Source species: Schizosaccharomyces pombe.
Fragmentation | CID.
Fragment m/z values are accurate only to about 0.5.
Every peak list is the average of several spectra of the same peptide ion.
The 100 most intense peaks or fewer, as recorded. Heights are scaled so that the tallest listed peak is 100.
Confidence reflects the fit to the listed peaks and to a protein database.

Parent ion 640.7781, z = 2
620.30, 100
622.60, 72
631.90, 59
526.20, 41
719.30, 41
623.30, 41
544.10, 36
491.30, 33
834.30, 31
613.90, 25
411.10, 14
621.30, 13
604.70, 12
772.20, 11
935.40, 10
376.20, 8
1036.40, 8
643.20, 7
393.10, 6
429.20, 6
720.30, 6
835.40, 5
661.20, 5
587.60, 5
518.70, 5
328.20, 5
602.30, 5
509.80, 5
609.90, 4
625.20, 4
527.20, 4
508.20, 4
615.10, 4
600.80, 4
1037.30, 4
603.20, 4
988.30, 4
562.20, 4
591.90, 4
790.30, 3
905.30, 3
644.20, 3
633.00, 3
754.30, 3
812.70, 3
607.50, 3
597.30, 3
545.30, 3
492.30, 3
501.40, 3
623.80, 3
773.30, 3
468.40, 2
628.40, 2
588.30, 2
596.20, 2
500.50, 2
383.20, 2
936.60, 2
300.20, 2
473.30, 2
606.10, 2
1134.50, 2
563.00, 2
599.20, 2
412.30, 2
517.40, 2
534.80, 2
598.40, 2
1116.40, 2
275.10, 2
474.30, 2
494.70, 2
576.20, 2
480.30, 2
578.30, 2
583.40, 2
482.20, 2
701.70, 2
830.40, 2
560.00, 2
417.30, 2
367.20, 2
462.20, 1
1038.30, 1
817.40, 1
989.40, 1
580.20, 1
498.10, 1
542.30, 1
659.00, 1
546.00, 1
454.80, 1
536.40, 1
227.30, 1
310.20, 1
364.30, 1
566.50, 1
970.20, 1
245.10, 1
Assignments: 376.20 y(3)+ | 491.30 y(4)+ | 620.30 y(5)+ | 719.30 y(6)+ | 834.30 y(7)+ | 935.40 y(8)+ | 1036.40 y(9)+ | 518.70 y(9)++ | 562.20 b(5)+ | 661.20 b(6)+ | 790.30 b(7)+ | 905.30 b(8)+ | 602.30 y(5)-H2O+ | 328.20 b(3)-H2O+ | 429.20 b(4)-H2O+ | 544.10 b(5)-H2O+ | 643.20 b(6)-H2O+ | 772.20 b(7)-H2O+ | 988.30 b(9)-H2O+ | 631.90 p-H2O++ | 492.30 y(4)+ isotope | 621.30 y(5)+ isotope | 644.20 b(6)-H2O+ isotope | 720.30 y(6)+ isotope | 773.30 b(7)-H2O+ isotope | 835.40 y(7)+ isotope | 936.60 y(8)+ isotope | 989.40 b(9)-H2O+ isotope | 1037.30 y(9)+ isotope
Possible sequences:
1. EDTTDVEDTQK, 0.99
Mods: none | Theoretical neutral mass: 1279.5416 Da | Explained intensity: 55% | Source protein: Uncharacterized protein C13E7.07 (SPBC13E7.07, Q9P6R3) | Location: 129-139 | Organism: Schizosaccharomyces pombe